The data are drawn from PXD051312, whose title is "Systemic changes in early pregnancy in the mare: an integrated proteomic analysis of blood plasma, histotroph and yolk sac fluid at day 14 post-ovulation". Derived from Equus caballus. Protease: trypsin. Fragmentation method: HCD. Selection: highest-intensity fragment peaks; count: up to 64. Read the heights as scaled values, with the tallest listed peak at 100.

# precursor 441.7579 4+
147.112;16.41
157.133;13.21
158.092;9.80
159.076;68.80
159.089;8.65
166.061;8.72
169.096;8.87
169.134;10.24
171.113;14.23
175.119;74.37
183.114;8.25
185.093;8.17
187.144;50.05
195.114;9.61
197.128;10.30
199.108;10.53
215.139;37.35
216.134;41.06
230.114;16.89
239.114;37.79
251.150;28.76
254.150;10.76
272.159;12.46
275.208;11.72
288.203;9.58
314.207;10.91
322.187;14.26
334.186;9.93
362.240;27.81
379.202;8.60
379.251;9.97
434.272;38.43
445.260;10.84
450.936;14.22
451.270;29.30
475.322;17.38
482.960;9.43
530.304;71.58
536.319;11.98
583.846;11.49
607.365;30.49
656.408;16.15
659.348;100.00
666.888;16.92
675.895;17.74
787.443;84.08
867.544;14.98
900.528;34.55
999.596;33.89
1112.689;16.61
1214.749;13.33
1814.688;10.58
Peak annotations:
158.09 → y1-NH3
159.08 → b2
175.12 → y1
187.14 → TL-CO internal
197.13 → TL-H2O internal
215.14 → TL internal
230.11 → b3
239.11 → HT internal
251.15 → LH internal
288.20 → y2
314.21 → TLV internal
322.19 → ALH internal
450.94 → y11 3+
451.27 → HTLV internal
530.30 → y4
607.37 → y10 2+
659.35 → y5
666.89 → y11-H2O 2+
675.90 → y11 2+
787.44 → y6
900.53 → y7
999.60 → y8
1112.69 → y9
Peptide candidates:
1. ASAALHTLVLKENQLR: near certain
Chemical formula: C77H134N24O23; Monoisotopic mass: 1763.0054 Da; Error: -1.6 ppm; Backbone bonds with an ion: 12 of 15; Protein match: Leucine rich alpha-2-glycoprotein 1 (LRG1, A0A9L0T558); Species: Equus caballus; Observed mass: 1763.002 Da; Residues whose order the peaks leave open: A1-S2, A4-L5, N13-Q14